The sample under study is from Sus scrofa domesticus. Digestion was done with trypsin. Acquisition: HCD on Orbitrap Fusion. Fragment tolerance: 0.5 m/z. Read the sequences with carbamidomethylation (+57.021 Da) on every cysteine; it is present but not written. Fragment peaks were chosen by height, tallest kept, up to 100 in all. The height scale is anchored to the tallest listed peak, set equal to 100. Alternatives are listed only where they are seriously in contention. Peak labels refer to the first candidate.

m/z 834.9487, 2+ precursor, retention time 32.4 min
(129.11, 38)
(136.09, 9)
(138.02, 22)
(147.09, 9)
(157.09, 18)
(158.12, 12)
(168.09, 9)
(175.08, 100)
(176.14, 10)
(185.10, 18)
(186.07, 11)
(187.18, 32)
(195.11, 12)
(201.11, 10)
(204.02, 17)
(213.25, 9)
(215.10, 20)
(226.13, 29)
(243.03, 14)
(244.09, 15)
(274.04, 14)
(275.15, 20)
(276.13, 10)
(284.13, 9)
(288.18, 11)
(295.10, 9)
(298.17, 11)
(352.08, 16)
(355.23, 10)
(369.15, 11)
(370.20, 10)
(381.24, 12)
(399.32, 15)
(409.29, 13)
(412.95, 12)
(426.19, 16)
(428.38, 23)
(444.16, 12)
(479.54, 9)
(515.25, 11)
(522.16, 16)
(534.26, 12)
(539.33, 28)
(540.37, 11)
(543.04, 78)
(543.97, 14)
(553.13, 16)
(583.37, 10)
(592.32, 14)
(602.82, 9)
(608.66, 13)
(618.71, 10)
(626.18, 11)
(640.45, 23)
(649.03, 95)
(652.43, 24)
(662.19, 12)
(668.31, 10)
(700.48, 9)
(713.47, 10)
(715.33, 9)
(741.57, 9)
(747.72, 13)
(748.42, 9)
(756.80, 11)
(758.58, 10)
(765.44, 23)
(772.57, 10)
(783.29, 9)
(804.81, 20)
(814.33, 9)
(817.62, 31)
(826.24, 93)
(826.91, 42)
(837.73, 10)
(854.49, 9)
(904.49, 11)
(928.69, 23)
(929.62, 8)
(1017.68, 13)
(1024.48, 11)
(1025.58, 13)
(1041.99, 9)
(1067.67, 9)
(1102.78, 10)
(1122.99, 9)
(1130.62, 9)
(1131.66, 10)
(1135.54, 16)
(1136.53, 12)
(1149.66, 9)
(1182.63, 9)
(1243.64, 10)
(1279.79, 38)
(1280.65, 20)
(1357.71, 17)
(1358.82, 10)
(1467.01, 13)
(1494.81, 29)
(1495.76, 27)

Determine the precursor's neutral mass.
1667.883 Da, the result of (m/z minus 1.00728) times 2.

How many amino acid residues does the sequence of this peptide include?
Residue count: 15.

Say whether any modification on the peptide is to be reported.
No reportable modification.

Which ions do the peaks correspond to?
- 175.08: y1 +R
- 369.15: y3 +GH
- 426.19: y4 +G
- 539.33: y5 +L
- 652.43: y6 +I
- 765.44: y7 +I
- 928.69: y8 +Y
- 543.04: y9++ +R
- 649.03: y11++ +PD
- 244.09: b3 +GSV
- 904.49: b8
- 1130.62: b10 +II
- 1243.64: b11 +L
- 1357.71: b13 +GG
- 1494.81: b14 +H
- 157.09: y1-H2O
- 1067.67: y9-NH3
- 1182.63: y10-NH3
- 226.13: b3-H2O
- 355.23: b4-H2O
- 713.47: y12++ or a7
- 826.24: precursor-H2O++
- 826.91: precursor-NH3++
- 136.09: imm(Y)
- 540.37: y5 isotope
- 929.62: y8 isotope
- 1358.82: b13 isotope
- 1495.76: b14 isotope

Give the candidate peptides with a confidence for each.
1. GSVEPDRYIILGGHR 0.95

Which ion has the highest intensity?
m/z 175.08 is due to y1, that is, the last residue (R), charge 1+.